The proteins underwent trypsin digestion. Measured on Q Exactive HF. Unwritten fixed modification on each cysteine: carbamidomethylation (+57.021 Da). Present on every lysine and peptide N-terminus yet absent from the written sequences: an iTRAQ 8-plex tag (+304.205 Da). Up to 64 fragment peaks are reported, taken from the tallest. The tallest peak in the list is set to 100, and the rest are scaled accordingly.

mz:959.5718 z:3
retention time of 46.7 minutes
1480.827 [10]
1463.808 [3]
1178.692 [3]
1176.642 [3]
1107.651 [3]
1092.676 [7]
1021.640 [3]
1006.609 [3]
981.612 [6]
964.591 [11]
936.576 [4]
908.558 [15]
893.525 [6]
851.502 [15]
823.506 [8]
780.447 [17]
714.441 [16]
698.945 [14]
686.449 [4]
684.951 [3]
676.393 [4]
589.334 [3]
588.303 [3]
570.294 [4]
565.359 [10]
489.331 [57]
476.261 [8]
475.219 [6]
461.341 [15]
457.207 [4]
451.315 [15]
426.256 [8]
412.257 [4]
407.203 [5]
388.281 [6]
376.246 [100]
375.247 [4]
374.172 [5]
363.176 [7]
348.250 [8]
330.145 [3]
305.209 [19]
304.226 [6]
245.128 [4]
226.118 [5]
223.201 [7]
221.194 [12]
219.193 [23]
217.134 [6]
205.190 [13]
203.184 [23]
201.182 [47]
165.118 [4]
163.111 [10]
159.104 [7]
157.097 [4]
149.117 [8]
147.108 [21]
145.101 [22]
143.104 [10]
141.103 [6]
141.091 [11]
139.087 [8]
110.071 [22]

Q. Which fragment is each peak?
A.
y1 +K: 451.315
y2 +N: 565.359
y4 +SQ: 780.447
y5 +L: 893.525
y6 +L: 1006.609
y7 +T: 1107.651
y10 +PFE: 1480.827
b1 +A: 376.246
b2 +L: 489.331
b4 +PQ: 714.441
b5 +H: 851.502
b5++: 426.256
b6 +L: 964.591
b7++ +K: 698.945
y3-NH3: 676.393
y10-NH3: 1463.808
a1: 348.250
a2: 461.341
a4: 686.449
a5: 823.506
int(PF-CO): 217.134
int(PQ): 226.118
int(PF): 245.128
int(PQH): 363.176
int(PFET): 475.219
int(LPQH): 476.261
int(PFETL): 588.303
int(PQHLK): 908.558
imm H: 110.071
tag ion: 305.209

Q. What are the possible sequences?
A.
1) ALPQHLKPFETLLSQNK (prob. 99%)